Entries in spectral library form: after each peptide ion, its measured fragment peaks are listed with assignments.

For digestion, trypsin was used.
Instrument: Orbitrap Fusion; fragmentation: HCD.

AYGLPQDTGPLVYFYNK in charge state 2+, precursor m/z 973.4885
120.081 74 Imm-F
120.785 17
129.102 112 y1-H2O
130.086 21 y1-NH3
133.168 18
136.076 166 Imm-Y
139.722 20
143.118 52
147.113 62 y1
172.481 26
173.386 139
197.854 47
198.123 66 internal PQ-CO
207.113 175 a2
209.065 34
211.144 35 internal LP
216.670 41
226.119 300 internal PQ
229.131 43
233.420 35
233.638 38
235.107 233 b2
244.129 65 y2-NH3
261.156 123 y2
272.265 32
278.112 38 internal YN
283.142 40
292.129 999 b3
298.960 34
314.282 38
315.272 46
334.176 38 internal YGL
341.145 171 internal PQD
344.490 37
358.496 36
359.120 38
361.294 36
364.433 39
377.218 269 a4
381.615 43
405.214 45 b4
409.187 39
424.185 55
424.220 133 y3
442.193 45 internal PQDT
478.301 39
478.506 32
518.218 43
571.288 232 y4
632.337 47
647.315 38
661.328 39
681.235 36
708.518 40
734.350 250 y5
762.372 58 y13-H2O^2+
762.872 129 y13-NH3^2+
771.384 375 y13^2+
793.717 36
795.399 36
799.151 37
799.899 38
808.417 97
820.192 36
828.405 42
833.416 72 y6
874.939 43
876.454 47
884.239 39
926.697 37
928.197 36
965.990 41
971.484 64
981.924 37
1022.016 37
1034.805 40
1036.498 64
1043.549 127 y8
1049.152 40
1100.574 169 y9
1104.522 36
1118.549 37
1166.611 37
1201.621 133 y10
1231.688 34
1234.166 40
1281.616 51
1287.152 39
1316.642 175 y11
1445.713 47
1467.042 38
1481.295 40
1524.738 55 y13-NH3
1532.703 38
1541.763 421 y13
1597.987 39
1670.150 39
1781.393 37
1908.899 43
1950.290 36
Certainty: 99%

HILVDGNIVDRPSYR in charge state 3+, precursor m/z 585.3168
120.081 54
126.055 76
129.102 61
130.086 23
131.082 31
132.077 27
136.076 81 Imm-Y
147.113 45
157.133 35
159.076 47
171.113 26
173.384 19
175.119 83 y1
178.134 59
185.092 23 internal PS
185.128 30
185.165 58
186.124 28
197.129 25
199.180 42 internal IL-CO
200.139 22 internal NI-CO
201.123 44
204.087 41
207.132 23
209.056 22
215.139 23
223.155 650 a2
226.082 42
227.175 28 internal IL
228.135 21 internal NI
233.165 37
243.108 147
244.166 20
249.159 41
251.150 375 b2
255.145 23
257.385 19
260.197 21
261.159 20
286.175 23
287.135 29
324.167 20
327.203 33 internal NIV
339.688 125 y5^2+
342.177 54
346.224 92 b3-H2O
364.235 44 b3
401.084 20
410.238 19
426.202 21
432.219 37
443.735 40
463.304 22 b4
521.248 26
522.265 38 y4
531.312 67
545.302 23
563.946 19
568.804 33
579.640 25 p-NH3^3+
581.797 20
588.809 347 y10^2+
604.992 19
615.706 23
644.398 27
646.322 117 y11^2+
657.609 20
658.388 57
678.369 96 y5
695.856 183 y12^2+
729.424 45
743.390 22 y13-H2O^2+
743.887 36 y13-NH3^2+
749.394 24 b7
752.398 919 y13^2+
752.900 999 y13^2+ isotope
772.455 47
776.372 30 y6-NH3
794.101 21
808.941 250 y14^2+
809.442 272 y14^2+ isotope
814.426 21
826.425 26
830.470 146
875.435 38 y7-NH3
886.464 37
910.437 21
929.542 129
942.561 62
957.489 24
958.489 29
967.500 122
969.665 20
982.518 25
1013.596 20
1091.539 22
1173.376 21
1264.587 20
1274.611 24 y11-NH3
1734.360 22
Certainty: 99%

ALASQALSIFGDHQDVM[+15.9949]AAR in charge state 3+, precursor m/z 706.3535
120.081 97 Imm-F
129.102 101
130.086 48
136.076 160
147.113 88
157.134 999 a2
159.076 73 internal AS
173.128 57 internal LS-CO
173.385 124
175.119 125 y1
185.128 764 b2
199.144 61
201.123 78 internal LS
211.143 67
216.097 133 internal SQ
218.163 48
226.118 67
234.167 52
242.151 49
254.151 51 internal LAS-H2O
256.166 257 b3
267.869 54
269.125 57 internal ASQ-H2O
272.159 48 internal LAS
286.140 82
287.135 204 internal ASQ
296.197 60
325.187 65 b4-H2O
343.197 87 b4
357.212 47
358.172 153 internal ASQA
382.208 64
401.220 61
426.233 50
453.244 88 b5-H2O
469.239 74
499.301 50 y5-CH4SO
504.741 51
542.291 59 b6
558.248 88 y10^2+
563.296 57 y5
599.784 93 y11-CH4SO^2+
622.777 47 y11-H2O^2+
629.820 47
631.783 203 y11^2+
638.972 52
656.966 54
662.331 48
678.324 63 y6
688.824 136
699.842 163 y13-CH4SO^2+
713.372 54
722.832 50 y13-H2O^2+
731.838 491 y13^2+
732.265 61
742.388 55 y7-CH4SO
756.380 59 y14-CH4SO^2+
756.885 99 y14-CH4SO^2+ isotope
788.382 369 y14^2+
791.900 83 y15-CH4SO^2+
792.403 143 y15-CH4SO^2+ isotope
806.381 92 y7
823.903 273 y15^2+
824.402 302 y15^2+ isotope
832.122 49
847.424 74
879.423 105 y16-NH3^2+
879.920 172 y16-NH3^2+ isotope
887.926 78 y16^2+
888.432 142 y16^2+ isotope
890.944 78
899.445 75 y17-CH4SO^2+
922.938 58 y17-NH3^2+
930.921 48
931.447 289 y17^2+
935.464 86
943.436 59 y8
944.445 65 y8 isotope
958.458 104 y18-NH3^2+
966.968 183 y18^2+
967.465 354 y18^2+ isotope
974.916 51
1051.495 70 y10-CH4SO
1052.310 49
1052.484 57
1115.488 125 y10
1122.540 49
1151.141 48
1155.345 49
1198.562 89 y11-CH4SO
1262.561 176 y11
1376.647 66
1398.674 76 y13-CH4SO
1463.684 51
1518.696 55
1529.151 48
1579.315 48
1598.482 56
1757.931 47
1899.415 49
Certainty: 99%